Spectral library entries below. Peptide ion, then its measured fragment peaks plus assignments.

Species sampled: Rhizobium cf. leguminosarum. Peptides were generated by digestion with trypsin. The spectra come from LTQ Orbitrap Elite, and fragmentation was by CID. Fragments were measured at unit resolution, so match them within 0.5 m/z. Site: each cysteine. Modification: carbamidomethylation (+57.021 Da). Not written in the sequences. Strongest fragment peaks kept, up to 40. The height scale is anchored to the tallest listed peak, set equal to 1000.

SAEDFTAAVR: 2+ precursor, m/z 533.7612
246.0 (91) 273.8 (147) 345.2 (215)[y3] 346.0 (77)
391.4 (96) 403.1 (158)[b4] 416.1 (225)[y4] 418.1 (138)
434.1 (88) 436.6 (83) 445.6 (85) 454.5 (234)
455.0 (100) 489.4 (84) 506.1 (119) 515.1 (260)
515.7 (203) 516.0 (194) 517.1 (392)[y5] 524.0 (316)
524.5 (1000)[p-H2O 2+] 525.1 (333) 550.1 (107)[b5] 651.2 (141)[b6]
659.2 (84) 664.2 (225)[y6] 721.1 (146) 722.2 (121)
779.2 (515)[y7] 780.4 (73) 793.1 (101)[b8] 820.2 (189)
821.2 (151) 854.3 (105) 855.2 (75) 892.2 (84)[b9]
908.3 (341)[y8] 919.3 (149) 920.3 (232) 921.2 (116)
Conf.: 0.99

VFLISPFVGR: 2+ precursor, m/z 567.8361
218.8 (151) 246.9 (229)[b2] 315.0 (38) 360.0 (323)[b3]
374.0 (21) 429.0 (44) 435.7 (27)[y8-H2O 2+] 439.1 (19)
444.6 (69)[y8 2+] 445.1 (142) 447.0 (41) 465.6 (66)
468.6 (24) 473.2 (266)[b4] 474.1 (19)[b4 isotope] 518.2 (56)[y9 2+]
532.1 (24) 539.2 (44) 540.2 (18) 541.4 (23)
542.2 (172)[b5-H2O] 549.1 (50) 550.1 (44) 551.2 (34)
558.1 (17) 558.6 (79) 560.2 (22)[b5] 575.2 (413)[y5]
576.2 (34)[y5 isotope] 621.1 (24) 656.9 (18) 657.3 (26)[b6]
662.2 (1000)[y6] 663.1 (92)[y6 isotope] 765.1 (29) 775.3 (522)[y7]
776.2 (99)[y7 isotope] 888.4 (542)[y8] 889.3 (83)[y8 isotope] 903.4 (24)[b8]
Conf.: 0.99

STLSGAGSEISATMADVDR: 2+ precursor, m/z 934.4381
389.0 (121)[y3 or b4] 504.2 (182)[y4] 575.2 (220)[y5] 706.2 (269)[y6]
754.4 (116) 772.3 (133)[b9-H2O] 783.8 (225)[y16 2+] 784.3 (84)
790.3 (81)[b9] 807.2 (486)[y7] 808.3 (123)[y7 isotope] 840.3 (173)[y17 2+]
840.8 (101) 867.4 (152) 878.3 (407)[y8] 885.4 (254)[b10-H2O]
903.3 (219)[b10] 916.5 (186) 916.9 (97) 965.4 (1000)[y9]
966.4 (325)[y9 isotope] 972.4 (85)[b11-H2O] 1025.4 (88) 1043.4 (131)[b12-H2O]
1061.5 (92)[b12] 1078.5 (464)[y10] 1079.5 (181)[y10 isotope] 1104.4 (288)
1105.5 (167) 1207.5 (204)[y11] 1208.5 (179)[y11 isotope] 1294.6 (258)[y12]
1295.6 (132)[y12 isotope] 1333.6 (89)[y13-H2O] 1351.6 (561)[y13] 1352.6 (273)[y13 isotope]
1422.6 (94)[y14] 1479.7 (199)[y15 or b16] 1480.7 (137) 1566.7 (81)[y16]
Conf.: 0.99

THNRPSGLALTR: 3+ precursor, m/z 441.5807
166.8 (30) 174.9 (33)[y1] 194.9 (73) 220.9 (28)[b2-H2O]
221.9 (47) 238.9 (149)[b2] 239.9 (21) 286.0 (26)
389.1 (34)[y3] 406.3 (23) 407.9 (449)[y8 2+ or y11 3+] 411.4 (28)
414.2 (23) 415.2 (41) 418.1 (22) 420.0 (20)
421.2 (80) 421.9 (39) 423.1 (35) 424.0 (177)[b8-NH3 2+]
425.0 (27) 426.8 (120) 427.4 (48) 429.9 (75)
432.1 (91)[b8 2+] 432.6 (69) 433.0 (33) 435.5 (87)[p-H2O 3+]
460.2 (71)[y4] 467.7 (54)[b9 2+] 468.2 (29) 485.9 (47)[y9 2+]
534.1 (21) 542.8 (1000)[y10 2+] 543.2 (624) 543.7 (312)
611.3 (32)[y11 2+] 611.8 (27) 630.3 (22)[y6] 814.4 (21)[y8]
Conf.: 0.99

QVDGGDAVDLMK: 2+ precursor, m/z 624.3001
227.9 (17) 277.9 (28)[y2] 325.0 (19)[b3-H2O] 344.9 (36)
382.9 (26)[b4-NH3] 391.1 (29)[y3] 440.0 (13) 501.7 (23)[y10-H2O 2+]
506.1 (132)[y4] 507.1 (17)[y4 isotope] 510.6 (183)[y10 2+] 511.0 (75)
555.0 (52)[b6-NH3] 605.2 (56)[y5] 606.2 (29)[y5 isotope] 606.6 (39)
607.1 (27) 608.1 (14) 615.2 (1000)[p-H2O 2+] 615.5 (642)
616.3 (15) 676.3 (48)[y6] 677.4 (18)[y6 isotope] 697.1 (13)
708.1 (12) 725.1 (46)[b8-NH3] 791.3 (30)[y7] 801.3 (12)
840.2 (24)[b9-NH3] 848.3 (79)[y8] 849.2 (25)[y8 isotope] 857.1 (15)
857.8 (43) 858.4 (26) 905.3 (26)[y9] 906.2 (18)[y9 isotope]
953.3 (17)[b10-NH3] 1020.3 (104)[y10] 1021.4 (51)[y10 isotope] 1084.3 (24)[b11-NH3]
Conf.: 0.99